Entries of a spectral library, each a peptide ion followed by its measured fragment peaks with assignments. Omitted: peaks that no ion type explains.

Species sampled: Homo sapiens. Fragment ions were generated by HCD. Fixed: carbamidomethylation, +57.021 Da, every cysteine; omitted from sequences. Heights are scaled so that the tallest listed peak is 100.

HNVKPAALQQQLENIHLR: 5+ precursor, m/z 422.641
110.072 40 imm H
169.098 17 internal PA
175.120 32 y1
215.140 15 internal LE-CO
240.136 17 internal PAA
243.135 13 internal LE
252.110 27 b2
288.205 34 y2
326.700 14 y5²⁺
351.181 18 b3
359.706 100 b7²⁺
382.218 29 y6-H2O²⁺
391.221 28 y6²⁺
416.248 64 b8²⁺
425.264 85 y3
447.763 42 y7²⁺
480.279 32 b9²⁺
502.787 21 y8-H2O²⁺
538.349 23 y4
544.308 15 b10²⁺
652.394 51 y5
781.433 25 y6
Certainty: near certain, 99%